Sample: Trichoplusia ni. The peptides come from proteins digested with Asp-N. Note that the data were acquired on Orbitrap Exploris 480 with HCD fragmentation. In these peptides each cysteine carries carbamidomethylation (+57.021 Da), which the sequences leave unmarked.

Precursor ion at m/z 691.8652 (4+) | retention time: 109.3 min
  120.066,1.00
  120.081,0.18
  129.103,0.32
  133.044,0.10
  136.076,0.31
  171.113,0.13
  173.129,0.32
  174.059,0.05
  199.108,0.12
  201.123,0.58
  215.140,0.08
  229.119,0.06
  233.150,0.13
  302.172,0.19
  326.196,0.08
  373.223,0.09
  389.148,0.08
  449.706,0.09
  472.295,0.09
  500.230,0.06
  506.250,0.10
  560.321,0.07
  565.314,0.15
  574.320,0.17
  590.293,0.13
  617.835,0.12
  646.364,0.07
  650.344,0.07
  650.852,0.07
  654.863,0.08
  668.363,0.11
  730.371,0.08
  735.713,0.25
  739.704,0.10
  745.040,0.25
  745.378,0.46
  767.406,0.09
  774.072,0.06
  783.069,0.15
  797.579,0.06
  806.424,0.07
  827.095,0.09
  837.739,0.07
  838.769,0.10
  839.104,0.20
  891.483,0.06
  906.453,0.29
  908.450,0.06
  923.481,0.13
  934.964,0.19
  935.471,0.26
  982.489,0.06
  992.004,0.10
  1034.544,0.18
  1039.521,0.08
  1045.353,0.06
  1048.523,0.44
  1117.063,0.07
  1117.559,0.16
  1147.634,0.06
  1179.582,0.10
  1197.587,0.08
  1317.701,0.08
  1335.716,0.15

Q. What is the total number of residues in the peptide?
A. Its length is 24 residues.

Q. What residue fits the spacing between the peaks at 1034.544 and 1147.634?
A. The interval measures 113.090 and matches leucine or isoleucine (L/I), residue mass 113.084.

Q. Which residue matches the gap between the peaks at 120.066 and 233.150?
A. The gap equals 113.084 and corresponds to leucine or isoleucine (L/I), which has a residue mass of 113.084.

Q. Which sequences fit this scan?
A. DICFRTLKLSTPTYGDLNHLVSLT 99%

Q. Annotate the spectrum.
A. {"120.066": "y1", "120.081": "imm F", "133.044": "imm C(cam)", "136.076": "imm Y", "171.113": "internal-TP-CO", "199.108": "internal-TP", "201.123": "a2", "215.140": "y2-H2O", "229.119": "b2", "233.150": "y2", "302.172": "y3-H2O", "326.196": "y6-H2O^2", "389.148": "b3", "565.314": "b9-H2O^2", "574.320": "b9^2", "617.835": "b10^2", "668.363": "b11^2", "745.040": "b19^3", "745.378": "b19^3 isotope", "767.406": "b13^2", "906.453": "b7", "934.964": "b16^2", "935.471": "b16^2 isotope", "982.489": "b17-H2O^2", "1034.544": "b8", "1039.521": "b18-H2O^2", "1048.523": "b18^2", "1117.063": "b19^2", "1117.559": "b19^2 isotope", "1147.634": "b9", "1317.701": "b11-H2O", "1335.716": "b11"}

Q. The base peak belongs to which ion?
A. What appears at m/z 120.066 is y1, namely the last residue (T), charge 1+.

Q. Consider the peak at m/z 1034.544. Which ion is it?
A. The signal at m/z 1034.544 corresponds to b8, namely the first 8 residues (DICFRTLK), charge 1+.